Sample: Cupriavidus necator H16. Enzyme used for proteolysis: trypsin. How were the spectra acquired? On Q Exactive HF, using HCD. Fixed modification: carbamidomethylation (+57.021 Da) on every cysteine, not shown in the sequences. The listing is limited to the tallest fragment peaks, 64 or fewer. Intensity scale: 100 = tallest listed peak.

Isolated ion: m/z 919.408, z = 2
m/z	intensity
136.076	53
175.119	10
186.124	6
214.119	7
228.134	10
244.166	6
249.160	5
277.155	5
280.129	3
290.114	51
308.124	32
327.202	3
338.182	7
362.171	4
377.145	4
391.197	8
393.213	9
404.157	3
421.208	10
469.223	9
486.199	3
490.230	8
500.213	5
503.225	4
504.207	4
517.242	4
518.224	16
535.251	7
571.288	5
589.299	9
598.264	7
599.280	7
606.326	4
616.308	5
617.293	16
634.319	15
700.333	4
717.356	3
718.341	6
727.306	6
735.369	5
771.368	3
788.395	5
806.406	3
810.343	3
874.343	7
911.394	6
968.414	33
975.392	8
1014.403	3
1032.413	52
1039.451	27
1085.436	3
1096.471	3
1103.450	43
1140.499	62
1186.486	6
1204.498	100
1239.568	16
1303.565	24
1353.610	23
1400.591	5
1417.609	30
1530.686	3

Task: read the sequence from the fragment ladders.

The precursor is at m/z 919.408, its charge is 2+, and its neutral mass is 1836.801 Da.

y ladder, read from the C-terminal end, beginning with water plus a proton (19.018):
y1 175.119: +156.101 = R
y2 338.182: +163.063 = Y
y3 469.223: +131.041 = M
y4 598.264: +129.041 = E
y5 727.306: +129.042 = E
y6 874.343: +147.037 = M(+15.99)
y7 975.392: +101.049 = T
y8 1032.413: +57.021 = G
y9 1103.450: +71.037 = A
y10 1204.498: +101.048 = T
y11 1303.565: +99.067 = V
y12 1417.609: +114.044 = N
y13 1530.686: +113.077 = L/I
From the final y ion to the full peptide (MH+): 307.12 = an unassigned stretch

b series, reading in from the N-terminus, initial value a proton (1.007):
b ion 308.124: +307.117 = tentatively C(+57.02) + F, order unknown
b ion 421.208: +113.084 = L/I
b ion 535.251: +114.043 = N
b ion 634.319: +99.068 = V
b ion 735.369: +101.050 = T
b ion 806.406: +71.037 = A

These steps get as far as {307.117}LNVTAGTM[Oxidation]EEMYR, leaving the gaps open. L is written for L/I.

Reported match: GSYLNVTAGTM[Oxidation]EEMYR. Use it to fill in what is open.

GSY weighs 307.117, for the gap of 307.117.
Total: 1836.802 Da calculated, 1836.801 Da from the precursor.

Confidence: 99%
Fragment annotation:
136.076 imm. Y
175.119 y1+
186.124 internal NV-CO
214.119 internal NV
228.134 internal LN
249.160 internal YL-CO
277.155 internal YL
280.129 a3+
290.114 b3-H2O+
308.124 b3+
327.202 internal LNV
338.182 y2+
391.197 internal YLN
393.213 a4+
421.208 b4+
469.223 y3+
517.242 b5-H2O+
518.224 b5-NH3+
535.251 b5+
598.264 y4+
606.326 a6+
616.308 b6-H2O+
617.293 b6-NH3+
634.319 b6+
717.356 b7-H2O+
718.341 b7-NH3+
727.306 y5+
735.369 b7+
788.395 b8-H2O+
806.406 b8+
810.343 y6-CH4SO+
874.343 y6+
911.394 y7-CH4SO+
968.414 y8-CH4SO+
975.392 y7+
1014.403 y8-H2O+
1032.413 y8+
1039.451 y9-CH4SO+
1085.436 y9-H2O+
1103.450 y9+
1140.499 y10-CH4SO+
1186.486 y10-H2O+
1204.498 y10+
1239.568 y11-CH4SO+
1303.565 y11+
1353.610 y12-CH4SO+
1400.591 y12-NH3+
1417.609 y12+
1530.686 y13+